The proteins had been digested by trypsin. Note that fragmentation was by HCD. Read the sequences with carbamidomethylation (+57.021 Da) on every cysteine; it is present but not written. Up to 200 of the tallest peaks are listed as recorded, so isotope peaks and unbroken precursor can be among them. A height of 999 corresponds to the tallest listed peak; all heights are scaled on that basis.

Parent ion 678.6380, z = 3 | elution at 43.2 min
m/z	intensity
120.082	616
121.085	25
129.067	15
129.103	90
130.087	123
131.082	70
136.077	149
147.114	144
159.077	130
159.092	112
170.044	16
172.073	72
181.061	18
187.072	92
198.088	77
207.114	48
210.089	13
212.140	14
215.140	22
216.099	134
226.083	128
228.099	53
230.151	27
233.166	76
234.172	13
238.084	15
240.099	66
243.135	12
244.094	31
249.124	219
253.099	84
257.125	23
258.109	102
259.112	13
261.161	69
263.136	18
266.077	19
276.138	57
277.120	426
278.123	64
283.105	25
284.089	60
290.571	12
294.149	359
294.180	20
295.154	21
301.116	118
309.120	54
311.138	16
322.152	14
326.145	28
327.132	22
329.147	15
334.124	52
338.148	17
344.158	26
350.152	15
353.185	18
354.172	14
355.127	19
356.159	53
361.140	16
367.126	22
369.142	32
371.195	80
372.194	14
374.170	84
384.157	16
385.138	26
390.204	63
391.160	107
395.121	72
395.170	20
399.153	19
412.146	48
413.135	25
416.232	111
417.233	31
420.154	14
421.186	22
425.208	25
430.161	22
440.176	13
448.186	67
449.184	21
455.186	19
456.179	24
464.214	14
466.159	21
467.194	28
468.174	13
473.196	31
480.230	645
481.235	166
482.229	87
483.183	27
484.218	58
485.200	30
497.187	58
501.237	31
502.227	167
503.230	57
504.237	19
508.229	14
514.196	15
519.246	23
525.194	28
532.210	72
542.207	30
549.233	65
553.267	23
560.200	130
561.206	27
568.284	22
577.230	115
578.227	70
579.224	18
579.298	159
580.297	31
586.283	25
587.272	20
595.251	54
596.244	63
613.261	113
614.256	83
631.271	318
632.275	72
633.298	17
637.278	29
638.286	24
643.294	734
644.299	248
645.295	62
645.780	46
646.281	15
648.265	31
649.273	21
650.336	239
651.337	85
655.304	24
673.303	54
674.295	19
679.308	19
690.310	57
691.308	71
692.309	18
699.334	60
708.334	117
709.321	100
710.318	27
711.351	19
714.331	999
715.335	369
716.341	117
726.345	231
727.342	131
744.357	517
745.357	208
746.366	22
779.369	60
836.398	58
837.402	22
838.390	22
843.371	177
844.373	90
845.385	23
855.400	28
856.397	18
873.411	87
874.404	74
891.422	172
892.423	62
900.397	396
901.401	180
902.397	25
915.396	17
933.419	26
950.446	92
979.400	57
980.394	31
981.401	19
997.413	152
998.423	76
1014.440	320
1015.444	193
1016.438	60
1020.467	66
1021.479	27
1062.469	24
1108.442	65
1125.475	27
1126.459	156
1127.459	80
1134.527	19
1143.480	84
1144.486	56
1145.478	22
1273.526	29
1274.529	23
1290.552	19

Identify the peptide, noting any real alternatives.
ASSQQEIFENGEAYWM[Oxidation]K (confidence 99%)

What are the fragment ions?
147.11  y1
294.15  y2
480.23  y3
643.29  y4
322.15  y4^2
714.33  y5
843.37  y6
900.40  y7
1014.44  y8
1143.48  y9
1290.55  y10
645.78  y10^2
159.08  b2
374.17  b4
502.23  b5
631.27  b6
744.36  b7
891.42  b8
1020.47  b9
129.10  y1-H2O
130.09  y1-NH3
230.15  y2-CH4SO
276.14  y2-H2O
277.12  y2-NH3
416.23  y3-CH4SO
579.30  y4-CH4SO
650.34  y5-CH4SO
836.40  y7-CH4SO
950.45  y8-CH4SO
997.41  y8-NH3
1125.48  y9-H2O
1126.46  y9-NH3
1273.53  y10-NH3
228.10  b3-H2O
356.16  b4-H2O
484.22  b5-H2O
485.20  b5-NH3
613.26  b6-H2O
726.35  b7-H2O
873.41  b8-H2O
131.08  a2
172.07  internal-NG
187.07  internal-GE
198.09  internal-SQ-H2O
215.14  internal-EI-CO
216.10  internal-SQ
226.08  internal-EN-H2O
233.17  internal-IF-CO
240.10  internal-QE-H2O
243.14  internal-EI
244.09  internal-EN
257.13  internal-QQ
258.11  internal-QE
261.16  internal-IF
283.11  internal-ENG-H2O
301.12  internal-ENG
326.15  internal-SQQ-H2O
334.12  internal-WM[Oxidation]
344.16  internal-SQQ
350.15  internal-YW
353.19  internal-QEI-H2O
371.20  internal-QEI
372.19  internal-EIF-H2O
390.20  internal-EIF
391.16  internal-FEN
421.19  internal-AYW
430.16  internal-ENGE
448.19  internal-FENG
497.19  internal-YWM[Oxidation]
519.25  internal-EIFE
120.08  imm. F
136.08  imm. Y
159.09  imm. W
121.09  imm. F+i
234.17  internal-IF-CO+i
259.11  internal-QE+i
278.12  y2-NH3+i
295.15  y2+i
417.23  y3-CH4SO+i
481.24  y3+i
503.23  b5+i
504.24  b5+2i
580.30  y4-CH4SO+i
632.28  b6+i
644.30  y4+i
646.28  y10^2+i
651.34  y5-CH4SO+i
715.34  y5+i
716.34  y5+2i
727.34  b7-H2O+i
745.36  b7+i
746.37  b7+2i
837.40  y7-CH4SO+i
844.37  y6+i
892.42  b8+i
901.40  y7+i
902.40  y7+2i
998.42  y8-NH3+i
1015.44  y8+i
1021.48  b9+i
1127.46  y9-NH3+i
1144.49  y9+i
1274.53  y10-NH3+i

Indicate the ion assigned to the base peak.
For m/z 714.331, the assignment is y5: the last 5 residues (AYWMK), charge 1+.